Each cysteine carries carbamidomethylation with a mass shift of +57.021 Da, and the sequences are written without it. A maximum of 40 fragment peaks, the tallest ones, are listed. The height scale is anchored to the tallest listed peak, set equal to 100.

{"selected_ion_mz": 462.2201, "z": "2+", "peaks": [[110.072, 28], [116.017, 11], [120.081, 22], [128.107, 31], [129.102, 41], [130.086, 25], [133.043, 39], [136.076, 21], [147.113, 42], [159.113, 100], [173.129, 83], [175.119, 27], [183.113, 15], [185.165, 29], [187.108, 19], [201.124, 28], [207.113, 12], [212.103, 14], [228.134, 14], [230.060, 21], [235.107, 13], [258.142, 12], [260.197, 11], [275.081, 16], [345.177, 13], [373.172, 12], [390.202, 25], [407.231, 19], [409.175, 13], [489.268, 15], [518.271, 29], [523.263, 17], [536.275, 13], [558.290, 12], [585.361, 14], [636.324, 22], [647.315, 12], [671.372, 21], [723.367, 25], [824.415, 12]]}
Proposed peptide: CNIEM[Oxidation]LK - firm, 99%
Elemental formula: C37H66N10O13S2 | Calculated monoisotopic mass: 922.4252 Da | Error: +0.5 ppm | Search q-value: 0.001 | Precursor neutral mass: 922.426 Da
Ion assignments: 147.113 is y1 +K, 260.197 is y2 +L, 407.231 is y3 +M[Oxidation], 536.275 is y4 +E, 275.081 is b2 +CN, 129.102 is y1-H2O, 130.086 is y1-NH3, 390.202 is y3-NH3, 585.361 is y5-CH4SO, 133.043 is a1

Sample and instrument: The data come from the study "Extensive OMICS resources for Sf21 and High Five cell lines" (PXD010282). The study covers Spodoptera frugiperda and Trichoplusia ni. Recorded for this sample: strain: Sf21; material: cells; extract: tryptic peptides, high pH reversed-phase prefractionated; method: MaxQuant Andromeda peak list, HCD FTMS. Enzyme: trypsin. Note that fragments of known charge are reported as if singly charged.